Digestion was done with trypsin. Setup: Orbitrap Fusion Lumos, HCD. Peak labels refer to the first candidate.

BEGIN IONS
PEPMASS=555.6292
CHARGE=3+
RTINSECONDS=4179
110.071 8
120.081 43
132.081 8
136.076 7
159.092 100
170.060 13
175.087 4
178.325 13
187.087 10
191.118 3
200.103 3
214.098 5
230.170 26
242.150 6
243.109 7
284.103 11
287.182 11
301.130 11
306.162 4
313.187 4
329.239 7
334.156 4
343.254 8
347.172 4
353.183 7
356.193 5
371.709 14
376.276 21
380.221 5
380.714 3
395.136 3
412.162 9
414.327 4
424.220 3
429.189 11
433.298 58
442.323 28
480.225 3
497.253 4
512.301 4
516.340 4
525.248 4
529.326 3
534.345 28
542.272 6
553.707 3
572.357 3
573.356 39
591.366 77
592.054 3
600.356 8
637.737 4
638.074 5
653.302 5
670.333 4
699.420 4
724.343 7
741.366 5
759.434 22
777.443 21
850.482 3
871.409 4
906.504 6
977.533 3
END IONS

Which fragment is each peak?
[(376.276, "y1 +K(tmt)"), (433.298, "y2 +G"), (534.345, "y3 +T"), (591.366, "y4 +G"), (777.443, "y5 +W"), (301.130, "b2 +WN"), (429.189, "b3 +Q"), (542.272, "b4 +L"), (670.333, "b5 +Q"), (741.366, "b6 +A"), (516.340, "y3-H2O"), (573.356, "y4-H2O"), (287.182, "y4-H2O++"), (759.434, "y5-H2O"), (380.221, "y5-H2O++"), (380.714, "y5-NH3++"), (906.504, "y6-H2O"), (977.533, "y7-H2O"), (284.103, "b2-NH3"), (412.162, "b3-NH3"), (525.248, "b4-NH3"), (653.302, "b5-NH3"), (724.343, "b6-NH3"), (871.409, "b7-NH3"), (200.103, "int(QA)"), (242.150, "int(QL)"), (243.109, "int(NQ)"), (306.162, "int(FW-CO)"), (313.187, "int(LQA)"), (334.156, "int(FW)"), (347.172, "int(QAF)"), (356.193, "int(NQL)"), (120.081, "imm(F)"), (159.092, "imm(W)"), (230.170, "whole tag")]

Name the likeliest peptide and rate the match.
WNQLQAFWGTGK(tmt) [confident]